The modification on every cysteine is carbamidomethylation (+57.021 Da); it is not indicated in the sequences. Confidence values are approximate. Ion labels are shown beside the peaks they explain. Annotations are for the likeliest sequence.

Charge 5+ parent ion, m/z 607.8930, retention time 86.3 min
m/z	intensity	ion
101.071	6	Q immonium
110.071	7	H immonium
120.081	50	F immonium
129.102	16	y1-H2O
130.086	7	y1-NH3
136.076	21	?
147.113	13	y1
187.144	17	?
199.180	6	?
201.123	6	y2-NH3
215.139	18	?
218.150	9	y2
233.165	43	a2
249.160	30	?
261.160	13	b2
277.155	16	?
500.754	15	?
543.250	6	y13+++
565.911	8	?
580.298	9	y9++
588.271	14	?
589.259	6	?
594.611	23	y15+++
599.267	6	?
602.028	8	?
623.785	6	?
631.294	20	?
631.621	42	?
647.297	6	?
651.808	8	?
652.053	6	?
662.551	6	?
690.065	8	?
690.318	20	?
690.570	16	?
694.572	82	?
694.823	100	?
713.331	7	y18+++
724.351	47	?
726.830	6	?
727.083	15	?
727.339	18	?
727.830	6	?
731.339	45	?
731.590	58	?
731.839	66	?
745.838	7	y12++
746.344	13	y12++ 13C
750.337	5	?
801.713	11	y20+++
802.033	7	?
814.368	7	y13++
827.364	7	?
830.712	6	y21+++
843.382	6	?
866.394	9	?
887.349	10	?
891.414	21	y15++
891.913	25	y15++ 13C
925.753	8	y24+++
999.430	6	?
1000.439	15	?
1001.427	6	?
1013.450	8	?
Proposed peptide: IFGDLSHQLDQPGHSDEQRERENEAK 0.90
Calculated monoisotopic mass: 3034.4129 Da
Cleavages seen: 10 of 25
From protein: Bridging integrator 3 (BIN3, Q9NQY0)
Position in protein: 215-240
Order not shown by the fragments: I1-F2, G3-L5, H7-Q8, L9-Q11, P12-G13, S15-E17, Q18-E24

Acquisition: The origin of the sample is Homo sapiens. The sample: material: colorectal tissue, microdissected cells (FFPE); clinical group: adenoma. The protein sample was treated with trypsin for digestion. Peptides were fragmented with HCD.